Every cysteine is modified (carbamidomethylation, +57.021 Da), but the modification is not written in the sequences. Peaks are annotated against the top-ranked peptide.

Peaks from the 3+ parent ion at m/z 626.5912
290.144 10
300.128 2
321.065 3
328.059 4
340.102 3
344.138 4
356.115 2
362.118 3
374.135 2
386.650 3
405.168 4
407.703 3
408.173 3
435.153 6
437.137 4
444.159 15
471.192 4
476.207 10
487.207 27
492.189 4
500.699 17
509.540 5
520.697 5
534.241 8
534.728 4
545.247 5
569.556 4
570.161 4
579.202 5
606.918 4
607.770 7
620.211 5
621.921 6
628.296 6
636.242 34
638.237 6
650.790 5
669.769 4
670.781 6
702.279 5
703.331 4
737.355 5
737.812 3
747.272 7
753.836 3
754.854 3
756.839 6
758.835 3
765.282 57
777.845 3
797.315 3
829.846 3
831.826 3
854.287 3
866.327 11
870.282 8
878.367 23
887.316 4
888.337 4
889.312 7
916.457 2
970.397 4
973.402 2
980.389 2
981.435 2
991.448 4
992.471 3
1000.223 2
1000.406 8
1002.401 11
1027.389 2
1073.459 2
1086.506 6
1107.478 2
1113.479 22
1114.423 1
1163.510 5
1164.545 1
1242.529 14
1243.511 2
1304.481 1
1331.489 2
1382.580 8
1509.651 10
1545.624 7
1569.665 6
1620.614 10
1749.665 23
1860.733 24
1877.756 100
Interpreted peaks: 290.144: y2, 405.168: y3, 476.207: y4, 636.242: y5, 765.282: y6, 878.367: y7, 991.448: y8, 1163.510: y10, 650.790: y11++, 1620.614: y13, 1749.665: y14, 386.650: b6++, 887.316: b7, 444.159: b7++, 1000.406: b8, 500.699: b8++, 1113.479: b9, 1242.529: b10, 747.272: y6-H2O, 374.135: y6-H2O++, 866.327: y14-H2O++, 870.282: b7-NH3, 435.153: b7-H2O++, 492.189: b8-NH3++, 1877.756: precursor, 321.065: int CC
Putative peptide: KECCHGDLLECADDR
Confidence: confident
Modified residues: only the fixed ones
Calculated mass: 1876.7502 Da
Mass error: +0.8 ppm
Backbone bonds with an ion: 12 of 14
Observed mass: 1876.752 Da
Residues the ladder does not order: D14-R15

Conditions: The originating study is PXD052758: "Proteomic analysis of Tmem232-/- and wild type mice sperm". The sample derives from Mus musculus. The sample: material: sperm from caudal epididymis; time: 8 weeks old; multiplexed genotypes: Tmem232 knockout and wild type. Enzyme used for proteolysis: trypsin. Instrument of acquisition: timsTOF Pro. Where isotope peaks gave a fragment's charge, it was converted to its singly charged m/z.